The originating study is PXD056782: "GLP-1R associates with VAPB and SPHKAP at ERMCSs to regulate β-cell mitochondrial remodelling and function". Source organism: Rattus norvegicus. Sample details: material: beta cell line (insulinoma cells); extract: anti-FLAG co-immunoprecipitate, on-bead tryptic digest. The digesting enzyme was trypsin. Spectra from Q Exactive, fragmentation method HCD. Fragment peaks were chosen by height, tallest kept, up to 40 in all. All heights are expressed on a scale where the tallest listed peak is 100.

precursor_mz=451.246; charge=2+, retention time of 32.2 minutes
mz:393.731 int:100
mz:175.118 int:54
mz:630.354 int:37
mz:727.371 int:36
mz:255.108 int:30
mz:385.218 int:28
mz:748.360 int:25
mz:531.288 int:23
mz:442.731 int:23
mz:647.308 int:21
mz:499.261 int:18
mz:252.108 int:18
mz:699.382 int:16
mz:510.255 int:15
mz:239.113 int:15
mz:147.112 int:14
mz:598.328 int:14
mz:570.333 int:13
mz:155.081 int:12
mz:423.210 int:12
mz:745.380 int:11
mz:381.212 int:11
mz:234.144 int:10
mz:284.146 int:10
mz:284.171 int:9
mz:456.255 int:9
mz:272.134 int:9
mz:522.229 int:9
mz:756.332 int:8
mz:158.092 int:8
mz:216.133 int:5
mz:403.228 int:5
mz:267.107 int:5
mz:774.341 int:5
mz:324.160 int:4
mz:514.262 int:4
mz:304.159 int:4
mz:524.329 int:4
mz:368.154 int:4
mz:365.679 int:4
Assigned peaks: {"158.092": "y1-NH3", "175.118": "y1", "255.108": "b2-NH3", "272.134": "b2", "304.159": "y2", "385.218": "y3-H2O", "393.731": "y6²⁺", "403.228": "y3", "442.731": "prec-NH3²⁺", "499.261": "b4", "514.262": "y4-NH3", "531.288": "y4", "570.333": "a5", "598.328": "b5", "630.354": "y5", "727.371": "b6"}
Possible identities:
- DRVQVER	90%
Calculated monoisotopic mass: 900.4777 Da | Intensity explained: 61% | Cleavages seen: 6 of 6 | Residues whose order the peaks leave open: none